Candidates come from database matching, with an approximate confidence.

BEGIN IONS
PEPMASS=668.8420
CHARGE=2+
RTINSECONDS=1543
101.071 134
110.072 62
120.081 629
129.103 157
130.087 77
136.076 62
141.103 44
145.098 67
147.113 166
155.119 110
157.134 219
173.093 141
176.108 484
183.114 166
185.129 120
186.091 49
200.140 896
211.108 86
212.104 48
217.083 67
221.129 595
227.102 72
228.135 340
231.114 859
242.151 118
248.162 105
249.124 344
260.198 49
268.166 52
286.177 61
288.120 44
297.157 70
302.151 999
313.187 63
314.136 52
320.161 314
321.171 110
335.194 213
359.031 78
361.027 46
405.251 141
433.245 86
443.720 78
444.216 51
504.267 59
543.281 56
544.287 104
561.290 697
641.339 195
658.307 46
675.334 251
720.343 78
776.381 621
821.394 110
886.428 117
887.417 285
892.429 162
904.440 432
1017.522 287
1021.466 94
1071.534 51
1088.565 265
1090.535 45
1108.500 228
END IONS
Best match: FTALQTNPESTK
Reliability: 99%
Chemical formula: C58H93N15O21; Monoisotopic mass: 1335.6670 Da; Mass error: +1.8 ppm; Intensity explained: 66%; Bonds covered: 8 of 11; Protein: OmpA family protein (PSPTO_1506, Q886S1); Residues: 35-46; Measured neutral mass: 1335.669 Da; Order taken from the database: F1-T2, Q5-T6, P8-E9
Annotated peaks:
y1 +K: 147.113
y2 +T: 248.162
y3 +S: 335.194
y5 +PE: 561.290
y6 +N: 675.334
y8 +QT: 904.440
y9 +L: 1017.522
y10 +A: 1088.565
b2 +FT: 249.124
b3 +A: 320.161
b4 +L: 433.245
y1-18: 129.103
y1-17: 130.087
y5-18: 543.281
y6-17: 658.307
y8-18: 886.428
y8-17: 887.417
y8-18(2+): 443.720
y10-17: 1071.534
b2-18: 231.114
b3-18: 302.151
a2: 221.129
a4: 405.251
internal-TA-28: 145.098
internal-AL-28: 157.134
internal-TA: 173.093
internal-AL: 185.129
internal-NP: 212.104
internal-ES: 217.083
internal-PE: 227.102
internal-LQ: 242.151
internal-TAL-18: 268.166
internal-TAL: 286.177
internal-ALQ: 313.187
internal-PES: 314.136
Q immonium: 101.071
F immonium: 120.081

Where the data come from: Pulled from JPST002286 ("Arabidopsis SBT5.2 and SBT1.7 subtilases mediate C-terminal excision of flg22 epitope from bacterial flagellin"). Sample details: organism: Arabidopsis thaliana; strain: Columbia; material: submerged culture medium; genotype: wild type; medium: B5 liquid medium with 1% sucrose; extract: Lys-C/trypsin digest. Digested with trypsin. Acquisition: HCD on Q Exactive.